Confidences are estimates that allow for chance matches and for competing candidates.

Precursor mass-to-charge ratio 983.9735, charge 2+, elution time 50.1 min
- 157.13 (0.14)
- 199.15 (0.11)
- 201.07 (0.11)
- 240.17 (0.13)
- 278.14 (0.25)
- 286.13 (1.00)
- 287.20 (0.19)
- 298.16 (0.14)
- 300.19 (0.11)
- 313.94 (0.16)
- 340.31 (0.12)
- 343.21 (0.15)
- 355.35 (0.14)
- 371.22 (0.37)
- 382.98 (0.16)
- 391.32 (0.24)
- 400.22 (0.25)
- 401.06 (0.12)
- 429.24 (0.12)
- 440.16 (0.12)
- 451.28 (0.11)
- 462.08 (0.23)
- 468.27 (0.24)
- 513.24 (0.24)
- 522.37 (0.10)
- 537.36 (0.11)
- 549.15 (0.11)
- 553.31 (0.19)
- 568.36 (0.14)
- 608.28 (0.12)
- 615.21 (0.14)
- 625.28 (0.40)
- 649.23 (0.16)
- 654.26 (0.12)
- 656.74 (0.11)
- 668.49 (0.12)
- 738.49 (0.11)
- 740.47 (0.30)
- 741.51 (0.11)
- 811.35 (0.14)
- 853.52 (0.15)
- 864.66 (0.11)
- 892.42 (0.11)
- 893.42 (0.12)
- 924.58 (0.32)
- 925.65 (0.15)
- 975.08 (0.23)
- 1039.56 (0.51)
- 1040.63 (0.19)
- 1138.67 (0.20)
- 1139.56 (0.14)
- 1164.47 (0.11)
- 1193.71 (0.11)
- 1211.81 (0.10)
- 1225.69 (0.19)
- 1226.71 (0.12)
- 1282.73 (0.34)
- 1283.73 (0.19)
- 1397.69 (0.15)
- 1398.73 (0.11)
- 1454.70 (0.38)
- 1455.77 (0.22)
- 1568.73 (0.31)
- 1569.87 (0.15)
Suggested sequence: LGDLNGDGSVDALDYAIMK
Confidence: 99%
Precursor error: -1.5 ppm
Explained intensity: 64%
Cleavages seen: 15 of 18
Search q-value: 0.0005
Source protein: cellulase (Ccel_0735, B8I7V7)
Protein's organism: Ruminiclostridium cellulolyticum
Residues whose order the peaks leave open: L1-D3, M18-K19
Fragment ions:
278.14  y2
286.13  b3
371.22  a4
391.32  y3
462.08  y4
513.24  b5
553.31  b6-NH3
608.28  y5-NH3
625.28  y5
668.49  b7-NH3
740.47  y6
741.51  y6 iso1
811.35  b9-H2O
853.52  y7
924.58  y8
925.65  y8 iso1
975.08  parent-H2O 2+
1039.56  y9
1040.63  y9 iso1
1138.67  y10
1139.56  y10 iso1
1225.69  y11
1226.71  y11 iso1
1282.73  y12
1283.73  y12 iso1
1397.69  y13
1398.73  y13 iso1
1454.70  y14
1455.77  y14 iso1
1568.73  y15
1569.87  y15 iso1

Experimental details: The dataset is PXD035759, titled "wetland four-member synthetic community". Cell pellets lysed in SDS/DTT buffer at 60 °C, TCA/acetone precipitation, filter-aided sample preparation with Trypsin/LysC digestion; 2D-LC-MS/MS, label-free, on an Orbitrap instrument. Sample conditions: organism: Ruminiclostridium cellulolyticum + Desulfovibrio vulgaris + Methanospirillum hungatei + Methanosaeta concilii; strain: H10 + Hildenborough + JF-1 + GP6; material: cells (quad-culture cell pellet); medium: modified VM medium with 10 g/L cellulose. Enzyme: trypsin. Acquisition details: instrument LTQ Orbitrap Elite, fragmentation HCD. Low-resolution MS/MS; allow 0.5 m/z on fragment masses.